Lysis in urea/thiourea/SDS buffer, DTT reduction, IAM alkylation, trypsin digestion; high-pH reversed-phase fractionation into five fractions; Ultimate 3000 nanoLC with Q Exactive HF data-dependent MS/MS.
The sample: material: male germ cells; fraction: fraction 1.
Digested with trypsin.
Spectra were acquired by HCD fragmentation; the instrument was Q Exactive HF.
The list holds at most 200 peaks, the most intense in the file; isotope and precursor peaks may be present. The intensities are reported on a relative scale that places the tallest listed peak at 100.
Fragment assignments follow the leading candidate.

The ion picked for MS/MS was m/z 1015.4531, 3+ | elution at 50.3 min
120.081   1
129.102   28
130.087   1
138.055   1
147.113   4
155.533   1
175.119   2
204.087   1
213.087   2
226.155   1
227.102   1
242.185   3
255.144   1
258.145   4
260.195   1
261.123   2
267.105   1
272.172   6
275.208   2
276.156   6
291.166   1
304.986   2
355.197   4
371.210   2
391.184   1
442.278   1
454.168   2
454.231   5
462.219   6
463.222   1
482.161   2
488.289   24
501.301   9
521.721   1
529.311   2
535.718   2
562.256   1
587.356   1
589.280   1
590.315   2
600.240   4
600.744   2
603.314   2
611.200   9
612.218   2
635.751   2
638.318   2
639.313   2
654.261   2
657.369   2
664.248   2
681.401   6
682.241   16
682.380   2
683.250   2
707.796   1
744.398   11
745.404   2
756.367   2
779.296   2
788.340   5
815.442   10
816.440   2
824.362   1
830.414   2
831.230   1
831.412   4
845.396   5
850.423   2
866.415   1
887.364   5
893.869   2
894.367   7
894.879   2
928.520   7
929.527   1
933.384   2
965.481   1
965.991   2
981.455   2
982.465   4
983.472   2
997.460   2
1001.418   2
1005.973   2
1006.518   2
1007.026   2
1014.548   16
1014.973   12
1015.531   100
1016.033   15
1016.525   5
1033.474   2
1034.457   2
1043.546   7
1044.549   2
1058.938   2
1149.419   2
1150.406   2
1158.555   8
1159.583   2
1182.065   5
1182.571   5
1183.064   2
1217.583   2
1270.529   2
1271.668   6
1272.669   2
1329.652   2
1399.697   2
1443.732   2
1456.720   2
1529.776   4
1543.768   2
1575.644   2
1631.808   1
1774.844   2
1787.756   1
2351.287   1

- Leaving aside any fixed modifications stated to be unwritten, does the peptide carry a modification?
  Negative.

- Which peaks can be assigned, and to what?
  175.119 = y1 +R, 272.172 = y2 +P, 442.278 = y4 +GL, 529.311 = y5 +S, 657.369 = y7 +GA, 744.398 = y8 +S, 815.442 = y9 +A, 928.520 = y10 +L, 1043.546 = y11 +D, 1158.555 = y12 +D, 1271.668 = y13 +L, 1399.697 = y14 +Q, 1456.720 = y15 +G, 1543.768 = y16 +S, 1774.844 = y19 +GSS, 1182.065 = y25²⁺, 1217.583 = y26²⁺ +A, 482.161 = b5, 611.200 = b6 +E, 682.241 = b7 +A, 779.296 = b8 +P, 933.384 = b10 +PG, 535.718 = b11²⁺ +H, 600.240 = b12²⁺ +E, 1270.529 = b13 +A, 635.751 = b13²⁺, 707.796 = b15²⁺ +GS, 887.364 = b19²⁺, 1001.418 = b21²⁺ +LD, 1058.938 = b22²⁺ +D, 255.144 = y2-NH3, 850.423 = y18-H2O²⁺, 454.168 = a5, 258.145 = SGL internal, 355.197 = SGLP internal, 600.744 = b12²⁺ isotope, 683.250 = b7 isotope, 745.404 = y8 isotope, 816.440 = y9 isotope, 929.527 = y10 isotope, 1044.549 = y11 isotope, 1182.571 = y25²⁺ isotope, 1183.064 = y25²⁺ 2nd isotope, 1272.669 = y13 isotope

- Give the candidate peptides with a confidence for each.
  DGGDHEAPPGHEAGSSSGQLDDLASGASGLPR (99%)
Probable second peptide in the scan: KPYVVNDLEAEASLPEKK/2 at m/z 1015.54, with 147.113 = y1, 226.155 = b2, 275.208 = y2, 488.289 = b4, 501.301 = y4, 587.356 = b5, 1443.732 = y13, 1529.776 = b14